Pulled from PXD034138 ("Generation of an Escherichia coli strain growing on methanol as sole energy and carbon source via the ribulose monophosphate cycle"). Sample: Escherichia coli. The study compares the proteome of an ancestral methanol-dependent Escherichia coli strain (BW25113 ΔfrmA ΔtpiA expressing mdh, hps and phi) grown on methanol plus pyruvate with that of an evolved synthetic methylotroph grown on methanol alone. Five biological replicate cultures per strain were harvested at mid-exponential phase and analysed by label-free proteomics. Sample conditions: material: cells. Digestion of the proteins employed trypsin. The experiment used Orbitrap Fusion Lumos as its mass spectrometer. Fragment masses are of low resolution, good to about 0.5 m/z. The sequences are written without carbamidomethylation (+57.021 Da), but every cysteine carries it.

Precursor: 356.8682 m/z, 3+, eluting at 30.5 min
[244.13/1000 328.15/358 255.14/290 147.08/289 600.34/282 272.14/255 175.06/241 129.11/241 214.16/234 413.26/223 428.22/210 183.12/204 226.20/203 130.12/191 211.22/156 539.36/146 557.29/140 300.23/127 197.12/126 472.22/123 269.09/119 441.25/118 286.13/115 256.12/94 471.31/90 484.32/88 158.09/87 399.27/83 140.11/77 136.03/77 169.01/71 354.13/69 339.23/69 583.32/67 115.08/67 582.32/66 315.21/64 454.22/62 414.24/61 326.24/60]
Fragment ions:
* 175.06 = y1
* 272.14 = y2
* 428.22 = y4
* 557.29 = y5
* 214.16 = b2
* 328.15 = b3
* 441.25 = b4
* 399.27 = b8 2+
* 158.09 = y1-NH3
* 255.14 = y2-NH3
* 354.13 = y3-NH3
* 197.12 = b2-NH3
* 300.23 = a3
* 413.26 = a4
Best candidate: GRNLAEGVPR - high
Elemental formula: C44H77N17O14
Intensity explained: 39%
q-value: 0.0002
Source protein: Cell shape-determining protein MreB (mreB, P0A9X4)
Protein's organism: Escherichia coli
Order taken from the database: G1-R2, G7-V8